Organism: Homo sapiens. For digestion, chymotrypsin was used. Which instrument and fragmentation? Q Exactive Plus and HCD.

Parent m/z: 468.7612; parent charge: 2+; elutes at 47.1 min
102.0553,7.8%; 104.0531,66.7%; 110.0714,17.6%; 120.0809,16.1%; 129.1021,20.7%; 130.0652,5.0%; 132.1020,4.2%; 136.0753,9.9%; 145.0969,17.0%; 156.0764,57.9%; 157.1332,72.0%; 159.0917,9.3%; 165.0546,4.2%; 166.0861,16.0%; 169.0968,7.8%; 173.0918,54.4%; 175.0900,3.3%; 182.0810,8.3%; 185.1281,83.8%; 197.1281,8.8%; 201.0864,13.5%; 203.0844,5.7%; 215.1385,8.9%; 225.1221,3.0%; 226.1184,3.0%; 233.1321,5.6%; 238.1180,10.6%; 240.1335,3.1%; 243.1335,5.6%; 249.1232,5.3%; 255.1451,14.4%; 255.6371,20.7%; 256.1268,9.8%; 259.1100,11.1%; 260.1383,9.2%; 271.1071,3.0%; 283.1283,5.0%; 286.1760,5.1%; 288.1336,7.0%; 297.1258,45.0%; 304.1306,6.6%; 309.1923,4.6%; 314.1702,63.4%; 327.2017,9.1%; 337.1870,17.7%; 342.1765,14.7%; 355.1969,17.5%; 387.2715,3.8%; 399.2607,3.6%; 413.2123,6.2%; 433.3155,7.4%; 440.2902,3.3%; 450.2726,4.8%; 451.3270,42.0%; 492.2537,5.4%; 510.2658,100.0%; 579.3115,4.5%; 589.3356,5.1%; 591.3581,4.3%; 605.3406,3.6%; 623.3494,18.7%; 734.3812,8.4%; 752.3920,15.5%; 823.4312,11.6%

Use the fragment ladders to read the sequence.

The 2+ precursor ion, m/z 468.7612, has neutral mass 935.508 Da.

With water plus a proton (19.018) as the starting point, the y ladder from the C-terminus reads:
y1 156.0764: +137.0586 = H
y2 255.1451: +99.0687 = V
y3 342.1765: +87.0314 = S
y4 413.2123: +71.0358 = A
y5 510.2658: +97.0535 = P
y6 623.3494: +113.0836 = L/I
y7 752.3920: +129.0426 = E
y8 823.4312: +71.0392 = A
Whole peptide (MH+) minus the last y ion: 113.08 = L/I

b series, N-terminal end first, starting from the mass of a proton (1.007):
b2 185.1281: +184.1208 = a gap that may be A + L/I (this step gives no order)
b3 314.1702: +129.0421 = E

The assignment is LAELPASVH, and calculation gives its mass as 935.508 Da. Telling L from I takes more than these masses.

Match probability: 0.99
Fragment matches:
mz,ion
510.27,y5
185.13,b2
157.13,a2
314.17,b3
156.08,y1
173.09,internal AE-CO
255.64,y5^2+
623.35,y6
110.07,H immonium
355.20,internal PASV
752.39,y7
342.18,y3
255.15,y2
201.09,internal AE
823.43,y8
238.12,internal PAS-H2O
256.13,internal PAS
215.14,internal EL-CO
734.38,y7-H2O
169.10,internal PA
102.06,E immonium
413.21,y4
243.13,internal EL
492.25,y5-H2O
286.18,a3
605.34,y6-H2O
225.12,internal EL-H2O